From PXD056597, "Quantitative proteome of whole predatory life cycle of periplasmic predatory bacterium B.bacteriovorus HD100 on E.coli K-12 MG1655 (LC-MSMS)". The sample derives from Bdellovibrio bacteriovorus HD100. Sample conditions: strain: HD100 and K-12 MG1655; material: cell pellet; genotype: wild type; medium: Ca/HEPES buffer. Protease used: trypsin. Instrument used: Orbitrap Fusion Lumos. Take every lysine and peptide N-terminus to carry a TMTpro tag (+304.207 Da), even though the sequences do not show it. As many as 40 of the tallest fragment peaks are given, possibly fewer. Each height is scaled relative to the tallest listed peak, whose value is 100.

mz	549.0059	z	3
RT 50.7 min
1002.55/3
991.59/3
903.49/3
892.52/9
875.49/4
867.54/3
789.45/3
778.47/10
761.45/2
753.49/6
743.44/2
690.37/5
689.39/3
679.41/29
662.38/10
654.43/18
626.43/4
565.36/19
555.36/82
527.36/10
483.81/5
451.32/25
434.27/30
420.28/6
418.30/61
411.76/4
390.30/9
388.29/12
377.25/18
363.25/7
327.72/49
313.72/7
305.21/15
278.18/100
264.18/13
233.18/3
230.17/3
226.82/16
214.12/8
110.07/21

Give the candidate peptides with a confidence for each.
{"IHVVNVNNK": "near certain, 99%"}

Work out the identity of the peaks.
{"110.07": "immonium H", "214.12": "VN internal", "278.18": "b2++", "305.21": "cleaved tag", "327.72": "b3++", "377.25": "b4++", "390.30": "a1", "418.30": "b1", "434.27": "b5++", "451.32": "y1", "483.81": "b6++", "527.36": "a2", "555.36": "b2", "565.36": "y2", "626.43": "a3", "654.43": "b3", "662.38": "y3-NH3", "679.41": "y3", "753.49": "b4", "761.45": "y4-NH3", "778.47": "y4", "867.54": "b5", "875.49": "y5-NH3", "892.52": "y5", "991.59": "y6"}

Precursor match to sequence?
The expected m/z is 549.0062, making the error -0.6 ppm.

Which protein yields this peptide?
EfeO-type cupredoxin-like domain-containing protein (Bd0792, Q6MPQ5), residues 78 to 86.